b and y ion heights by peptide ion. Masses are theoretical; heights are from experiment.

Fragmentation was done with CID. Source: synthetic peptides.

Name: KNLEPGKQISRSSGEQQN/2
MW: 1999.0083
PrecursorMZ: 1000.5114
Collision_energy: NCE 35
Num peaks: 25
389.178 2 y3
485.272 11 b4
669.878 1 b12^2
749.306 5 y7
758.379 8 y14^2
767.441 5 b7
806.426 5 b15^2
822.900 3 y15^2
870.455 12 b16^2
879.442 5 y16^2
895.500 2 b8
905.407 3 y8
934.485 23 b17^2
936.464 23 y17^2
992.439 100 y9
1095.616 1 b10
1105.523 5 y10
1233.582 7 y11
1251.717 2 b11
1361.677 3 y12
1418.698 1 y13
1482.802 1 b14
1515.751 46 y14
1611.845 5 b15
1644.794 2 y15

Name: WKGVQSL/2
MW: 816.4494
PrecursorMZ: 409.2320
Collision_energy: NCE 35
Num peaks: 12
132.102 33 y1
219.134 94 y2
315.182 44 b2
316.192 11 y6^2
343.685 17 b6^2
347.193 44 y3
372.203 11 b3
471.271 44 b4
503.282 44 y5
599.330 100 b5
631.377 22 y6
686.362 67 b6

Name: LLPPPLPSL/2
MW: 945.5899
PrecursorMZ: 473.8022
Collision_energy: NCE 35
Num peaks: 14
219.134 8 y2
227.175 58 b2
316.187 73 y3
324.228 12 b3
421.281 15 b4
429.271 19 y4
518.334 8 b5
526.324 8 y5
623.376 12 y6
631.418 81 b6
720.429 100 y7
728.471 4 b7
815.503 31 b8
833.513 4 y8

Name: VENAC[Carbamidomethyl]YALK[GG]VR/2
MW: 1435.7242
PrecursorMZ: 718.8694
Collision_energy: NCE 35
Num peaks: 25
229.118 5 b2
274.187 23 y2
343.161 12 b3
350.727 2 y5^2
414.198 10 b4
432.259 1 y6^2
512.274 9 y7^2
516.325 62 y3
547.792 8 y8^2
574.229 11 b5
582.279 3 b9^2
604.814 53 y9^2
629.409 45 y4
631.814 5 b10^2
669.335 16 y10^2
700.446 100 y5
737.292 7 b6
808.329 8 b7
863.510 40 y6
921.413 19 b8
1023.540 54 y7
1094.578 17 y8
1163.551 20 b9
1208.620 7 y9
1262.620 22 b10

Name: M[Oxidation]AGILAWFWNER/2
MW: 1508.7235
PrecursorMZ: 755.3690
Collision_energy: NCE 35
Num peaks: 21
219.080 5 b2
276.101 13 b3
304.162 4 y2
389.185 25 b4
418.204 20 y3
502.269 24 b5
561.280 1 y8^2
573.307 31 b6
604.284 42 y4
646.333 9 y10^2
751.352 7 y5
906.454 23 b8
937.432 100 y6
1008.469 99 y7
1092.534 14 b9
1121.553 95 y8
1206.576 4 b10
1234.637 7 y9
1291.658 12 y10
1335.619 4 b11
1362.695 1 y11

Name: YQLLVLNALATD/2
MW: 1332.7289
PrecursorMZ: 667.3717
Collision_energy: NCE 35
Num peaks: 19
235.092 10 y2
292.129 6 b2
306.130 8 y3
405.213 9 b3
419.214 6 y4
490.251 12 y5
518.297 17 b4
604.294 52 y6
617.366 94 b5
717.378 100 y7
730.450 53 b6
816.446 15 y8
844.493 13 b7
915.530 13 b8
929.530 5 y9
1028.614 23 b9
1042.614 1 y10
1099.651 31 b10
1200.699 1 b11

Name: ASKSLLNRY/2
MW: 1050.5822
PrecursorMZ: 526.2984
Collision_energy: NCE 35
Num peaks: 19
182.081 8 y1
287.171 6 b3
338.182 7 y2
339.700 2 y5^2
357.711 2 b7^2
374.203 9 b4
383.216 1 y6^2
435.761 34 b8^2
447.264 54 y7^2
452.225 24 y3
487.287 11 b5
490.780 16 y8^2
565.309 39 y4
600.372 8 b6
678.393 40 y5
714.414 2 b7
765.425 100 y6
870.516 2 b8
893.520 4 y7

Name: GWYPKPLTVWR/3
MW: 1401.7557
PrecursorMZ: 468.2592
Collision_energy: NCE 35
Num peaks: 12
244.108 21 b2
281.161 1 y4^2
361.198 3 y2
407.171 12 b3
421.732 3 b7^2
450.277 5 y7^2
460.267 3 y3
498.803 33 y8^2
561.314 2 y4
580.335 100 y9^2
674.398 1 y5
771.451 1 y6

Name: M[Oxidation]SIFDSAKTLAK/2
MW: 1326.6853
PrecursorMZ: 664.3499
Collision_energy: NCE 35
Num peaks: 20
235.075 7 b2
316.211 1 y6^2
331.234 1 y3
348.159 25 b3
417.240 1 y8^2
432.282 4 y4
448.713 1 b8^2
547.316 10 y10^2
555.779 2 b10^2
560.377 61 y5
590.832 6 y11^2
610.254 4 b5
631.414 4 y6
697.286 2 b6
718.446 3 y7
768.323 100 b7
833.473 3 y8
896.418 2 b8
980.541 16 y9
1093.625 5 y10